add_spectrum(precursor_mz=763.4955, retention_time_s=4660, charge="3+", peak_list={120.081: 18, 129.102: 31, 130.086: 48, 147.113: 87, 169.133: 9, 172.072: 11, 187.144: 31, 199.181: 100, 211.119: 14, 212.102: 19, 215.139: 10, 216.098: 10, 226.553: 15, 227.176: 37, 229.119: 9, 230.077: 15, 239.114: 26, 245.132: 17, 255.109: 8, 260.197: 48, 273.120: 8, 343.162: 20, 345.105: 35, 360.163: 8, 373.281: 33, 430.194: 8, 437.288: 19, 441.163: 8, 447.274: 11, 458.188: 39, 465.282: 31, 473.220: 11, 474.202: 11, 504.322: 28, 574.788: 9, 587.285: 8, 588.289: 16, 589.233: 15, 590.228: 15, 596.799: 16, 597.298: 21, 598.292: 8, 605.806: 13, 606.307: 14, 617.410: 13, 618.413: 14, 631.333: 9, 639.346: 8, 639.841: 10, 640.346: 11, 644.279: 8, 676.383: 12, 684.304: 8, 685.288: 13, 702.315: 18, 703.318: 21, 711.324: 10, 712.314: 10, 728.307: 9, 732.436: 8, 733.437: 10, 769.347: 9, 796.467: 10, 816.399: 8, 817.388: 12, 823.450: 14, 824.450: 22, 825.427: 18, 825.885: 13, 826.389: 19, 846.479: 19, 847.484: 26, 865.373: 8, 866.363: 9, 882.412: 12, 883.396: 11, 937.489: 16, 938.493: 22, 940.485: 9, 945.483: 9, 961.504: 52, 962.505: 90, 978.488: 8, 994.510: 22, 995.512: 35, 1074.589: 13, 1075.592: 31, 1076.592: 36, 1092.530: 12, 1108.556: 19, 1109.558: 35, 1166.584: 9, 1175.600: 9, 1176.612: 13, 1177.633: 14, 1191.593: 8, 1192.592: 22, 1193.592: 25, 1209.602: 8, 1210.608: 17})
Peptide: unassigned

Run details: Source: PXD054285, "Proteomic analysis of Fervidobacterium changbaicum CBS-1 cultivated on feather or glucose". Species sampled: Fervidobacterium changbaicum. Sample conditions: strain: CBS-1; genome: CP026721. Enzymatic digestion was performed using trypsin. Instrument used: Orbitrap Exploris 480.